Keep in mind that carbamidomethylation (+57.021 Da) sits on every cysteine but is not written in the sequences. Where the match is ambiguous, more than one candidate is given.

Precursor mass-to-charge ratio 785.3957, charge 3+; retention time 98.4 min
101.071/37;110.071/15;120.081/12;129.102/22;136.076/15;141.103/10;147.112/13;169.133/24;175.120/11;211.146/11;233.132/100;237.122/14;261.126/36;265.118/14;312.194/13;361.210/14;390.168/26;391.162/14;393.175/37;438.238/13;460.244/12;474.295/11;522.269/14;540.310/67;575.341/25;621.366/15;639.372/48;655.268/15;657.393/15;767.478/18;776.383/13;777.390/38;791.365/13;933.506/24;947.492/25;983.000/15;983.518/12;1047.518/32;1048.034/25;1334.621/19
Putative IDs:
* M[+15.9949]IEAPILHVNGDDPEAVVYGAK (probable, 90%)
Formula: C104H164N26O34S
Explained intensity: 39%
Bonds covered: 7 of 21
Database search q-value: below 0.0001
Measured neutral mass: 2353.165 Da
Stretches of unproven order: M1-I2, P5-V9, N10-D13, P14-V18, Y19-A21
Peak labels: 147.112 y1; 438.238 y4; 933.506 y9; 1334.621 y13; 947.492 y18^2; 983.000 y19^2; 1047.518 y20^2; 261.126 b2; 390.168 b3; 129.102 y1-H2O; 233.132 a2; 110.071 imm. H; 136.076 imm. Y

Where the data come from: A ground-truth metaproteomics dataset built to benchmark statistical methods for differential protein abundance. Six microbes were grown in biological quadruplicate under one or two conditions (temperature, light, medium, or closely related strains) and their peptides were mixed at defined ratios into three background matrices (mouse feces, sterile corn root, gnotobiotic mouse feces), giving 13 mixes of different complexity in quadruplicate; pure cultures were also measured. Digestion: trypsin. Tandem mass spectra were obtained on Orbitrap Exploris 480 by means of HCD fragmentation.